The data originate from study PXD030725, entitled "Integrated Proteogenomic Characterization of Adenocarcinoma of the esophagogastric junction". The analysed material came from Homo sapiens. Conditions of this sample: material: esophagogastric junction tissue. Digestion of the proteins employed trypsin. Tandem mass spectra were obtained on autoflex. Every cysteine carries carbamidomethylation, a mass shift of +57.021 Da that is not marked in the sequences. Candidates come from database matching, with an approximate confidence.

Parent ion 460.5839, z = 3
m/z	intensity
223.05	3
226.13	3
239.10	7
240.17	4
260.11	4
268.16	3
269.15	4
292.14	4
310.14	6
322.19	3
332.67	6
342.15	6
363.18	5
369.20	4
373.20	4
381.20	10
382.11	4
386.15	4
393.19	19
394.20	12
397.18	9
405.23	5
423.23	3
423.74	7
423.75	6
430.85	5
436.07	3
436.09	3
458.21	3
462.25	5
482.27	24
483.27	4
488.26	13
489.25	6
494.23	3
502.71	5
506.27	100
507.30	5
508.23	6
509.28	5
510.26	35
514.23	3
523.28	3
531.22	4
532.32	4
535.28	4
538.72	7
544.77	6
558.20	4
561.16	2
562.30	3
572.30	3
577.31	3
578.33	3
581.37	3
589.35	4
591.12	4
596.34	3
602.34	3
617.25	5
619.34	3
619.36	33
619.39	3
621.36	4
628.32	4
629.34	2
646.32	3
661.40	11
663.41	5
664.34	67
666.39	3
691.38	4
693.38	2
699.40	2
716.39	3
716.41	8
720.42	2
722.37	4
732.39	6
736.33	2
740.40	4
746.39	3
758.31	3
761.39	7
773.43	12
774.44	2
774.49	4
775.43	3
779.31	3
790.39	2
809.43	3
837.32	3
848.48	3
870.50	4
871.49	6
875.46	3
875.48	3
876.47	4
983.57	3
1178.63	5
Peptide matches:
- STAHLPGPLLSMR (prob. 0.99)
Modified residues: none; Formula: C60H102N18O17S; Monoisotopic mass: 1378.7391 Da; Precursor mass error: -6.7 ppm; Matched intensity: 54%; Bonds covered: 8 of 12; Protein match: Rho guanine nucleotide exchange factor 10-like protein (ARHGEF10L, Q9HCE6); Protein positions: 1179-1191; Measured neutral mass: 1378.730 Da; Residues the ladder does not order: S1-T2, A3-H4, S11-R13
Peak labels: 268.16 LPG internal | 332.67 b7^2 | 381.20 b8^2 | 393.19 y3 | 397.18 b4 | 405.23 HLPG internal | 423.23 TAHL internal | 482.27 a5 | 488.26 y4-H2O | 489.25 y4-NH3 | 506.27 y4 | 510.26 b5 | 596.34 y11^2 | 602.34 y5-NH3 | 619.36 y5 | 646.32 b7-H2O | 664.34 b7 | 716.41 y6 | 761.39 b8 | 773.43 y7 | 983.57 y9